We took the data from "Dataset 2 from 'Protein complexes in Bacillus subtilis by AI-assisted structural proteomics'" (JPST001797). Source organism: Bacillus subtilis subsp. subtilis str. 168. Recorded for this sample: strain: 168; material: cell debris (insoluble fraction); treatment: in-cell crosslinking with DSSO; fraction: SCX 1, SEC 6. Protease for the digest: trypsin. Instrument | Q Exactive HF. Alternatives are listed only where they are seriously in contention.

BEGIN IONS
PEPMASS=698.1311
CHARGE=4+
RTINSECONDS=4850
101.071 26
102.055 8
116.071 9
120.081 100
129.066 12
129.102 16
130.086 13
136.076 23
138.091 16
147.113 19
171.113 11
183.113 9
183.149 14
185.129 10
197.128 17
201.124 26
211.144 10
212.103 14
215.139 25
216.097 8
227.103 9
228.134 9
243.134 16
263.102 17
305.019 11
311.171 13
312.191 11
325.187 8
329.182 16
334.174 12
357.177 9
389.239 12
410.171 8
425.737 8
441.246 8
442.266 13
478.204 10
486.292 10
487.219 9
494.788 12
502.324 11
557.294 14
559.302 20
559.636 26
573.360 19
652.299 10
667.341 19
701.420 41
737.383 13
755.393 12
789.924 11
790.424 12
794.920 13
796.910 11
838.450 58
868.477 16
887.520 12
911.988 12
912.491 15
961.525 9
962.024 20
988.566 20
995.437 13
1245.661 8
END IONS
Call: LSQLDPTIVFPGHGEPITSVQALIEK
Confidence: confident
Could also be: n/a
Modified residues: none | Calculated monoisotopic mass: 2788.5011 Da | Mass error: -2.1 ppm | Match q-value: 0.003 | Protein: Probable metallo-hydrolase YqjP (yqjP, P54553) | Organism: Bacillus subtilis | Precursor neutral mass: 2788.495 Da
Peak labels: 101.071 [imm. Q], 102.055 [imm. E], 120.081 [imm. F], 129.102 [y1-H2O], 130.086 [y1-NH3], 147.113 [y1], 183.113 [b2-H2O], 183.149 [internal PI-CO], 185.129 [internal AL], 197.128 [internal TI-H2O], 201.124 [b2], 211.144 [internal PI], 215.139 [internal TI], 216.097 [internal SQ], 227.103 [internal EP], 228.134 [internal VQ], 243.134 [internal IE], 311.171 [b3-H2O], 312.191 [internal PTI], 329.182 [b3], 357.177 [internal QLD], 389.239 [y3], 442.266 [b4], 478.204 [internal PGHGE], 494.788 [y9^2], 502.324 [y4], 557.294 [b5], 559.302 [y16^3], 559.636 [y16^3 M+1], 573.360 [y5], 701.420 [y6], 737.383 [b7-H2O], 755.393 [b7], 789.924 [y15^2], 790.424 [y15^2 M+1], 838.450 [y16^2], 868.477 [b8], 887.520 [y8], 911.988 [y17^2], 912.491 [y17^2 M+1], 961.525 [y18^2], 962.024 [y18^2 M+1], 988.566 [y9]